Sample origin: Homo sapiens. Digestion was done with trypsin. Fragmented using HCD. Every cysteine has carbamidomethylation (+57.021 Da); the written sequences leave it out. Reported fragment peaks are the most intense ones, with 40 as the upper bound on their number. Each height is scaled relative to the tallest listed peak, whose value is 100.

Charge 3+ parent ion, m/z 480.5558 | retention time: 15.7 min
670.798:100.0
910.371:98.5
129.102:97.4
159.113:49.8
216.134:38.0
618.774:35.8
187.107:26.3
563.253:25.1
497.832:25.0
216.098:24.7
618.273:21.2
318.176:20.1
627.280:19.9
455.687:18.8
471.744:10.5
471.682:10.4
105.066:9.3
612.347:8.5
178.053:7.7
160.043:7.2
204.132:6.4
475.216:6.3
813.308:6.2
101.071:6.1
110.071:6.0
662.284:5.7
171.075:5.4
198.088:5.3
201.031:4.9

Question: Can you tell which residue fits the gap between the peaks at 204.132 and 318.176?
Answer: For a gap of 114.044, the match is asparagine (N), with residue mass 114.043.

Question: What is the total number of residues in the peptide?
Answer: Its length is 13 residues.

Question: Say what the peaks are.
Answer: 204.132 y2 +GK; 318.176 y3 +N; 813.308 y7; 910.371 y8 +P; 455.687 y8^2+; 563.253 y10^2+ +SK; 627.280 y11^2+ +Q; 670.798 y12^2+ +S; 187.107 b2 +VS; 618.774 b11^2+; 129.102 y1-H2O; 618.273 y11-H2O^2+; 662.284 y12-NH3^2+; 159.113 a2; 198.088 internal-SQ-H2O; 216.098 internal-SQ; 216.134 internal-SK; 101.071 imm. Q

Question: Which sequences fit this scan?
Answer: VSQSKPGCYDNGK
Assignment confidence: 0.99
Runners-up: n/a